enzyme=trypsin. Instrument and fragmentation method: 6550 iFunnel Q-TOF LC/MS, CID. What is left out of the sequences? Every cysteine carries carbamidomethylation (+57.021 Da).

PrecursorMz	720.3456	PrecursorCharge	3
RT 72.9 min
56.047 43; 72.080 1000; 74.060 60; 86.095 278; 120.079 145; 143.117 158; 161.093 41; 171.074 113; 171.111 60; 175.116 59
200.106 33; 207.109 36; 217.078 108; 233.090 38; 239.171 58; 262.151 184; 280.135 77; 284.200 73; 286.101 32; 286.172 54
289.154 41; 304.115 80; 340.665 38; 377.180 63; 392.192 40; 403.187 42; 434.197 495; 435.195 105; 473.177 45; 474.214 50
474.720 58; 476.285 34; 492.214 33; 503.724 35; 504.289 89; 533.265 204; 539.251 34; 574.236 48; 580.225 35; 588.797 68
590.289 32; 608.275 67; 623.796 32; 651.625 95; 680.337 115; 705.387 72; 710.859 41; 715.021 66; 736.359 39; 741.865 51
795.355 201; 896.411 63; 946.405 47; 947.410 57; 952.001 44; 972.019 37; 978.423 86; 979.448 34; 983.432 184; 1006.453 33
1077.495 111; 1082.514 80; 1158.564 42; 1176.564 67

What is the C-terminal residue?
The residue is arginine (R).

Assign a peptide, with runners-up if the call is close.
GILGYTEEDVVSTDFVGDSR, probability 99%

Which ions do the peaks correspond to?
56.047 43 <?>; 72.080 1000 <immonium V>; 74.060 60 <immonium T>; 86.095 278 <immonium L/I>; 120.079 145 <immonium F>; 143.117 158 <a2>; 161.093 41 <?>; 171.074 113 <?>; 171.111 60 <b2>; 175.116 59 <y1>
200.106 33 <?>; 207.109 36 <?>; 217.078 108 <?>; 233.090 38 <?>; 239.171 58 <?>; 262.151 184 <y2>; 280.135 77 <?>; 284.200 73 <b3>; 286.101 32 <STD-18 internal>; 286.172 54 <VVS internal>
289.154 41 <?>; 304.115 80 <STD internal>; 340.665 38 <y6^2>; 377.180 63 <y3>; 392.192 40 <?>; 403.187 42 <?>; 434.197 495 <y4>; 435.195 105 <?>; 473.177 45 <?>; 474.214 50 <?>
474.720 58 <?>; 476.285 34 <a5>; 492.214 33 <y9^2>; 503.724 35 <?>; 504.289 89 <b5>; 533.265 204 <y5>; 539.251 34 <?>; 574.236 48 <?>; 580.225 35 <?>; 588.797 68 <?>
590.289 32 <?>; 608.275 67 <?>; 623.796 32 <?>; 651.625 95 <?>; 680.337 115 <y6>; 705.387 72 <?>; 710.859 41 <?>; 715.021 66 <?>; 736.359 39 <?>; 741.865 51 <?>
795.355 201 <y7>; 896.411 63 <y8>; 946.405 47 <?>; 947.410 57 <?>; 952.001 44 <?>; 972.019 37 <?>; 978.423 86 <b9>; 979.448 34 <?>; 983.432 184 <y9>; 1006.453 33 <?>
1077.495 111 <b10>; 1082.514 80 <y10>; 1158.564 42 <b11-18>; 1176.564 67 <b11>

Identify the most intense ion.
mz=72.080; ion=immonium V; description=the immonium ion of valine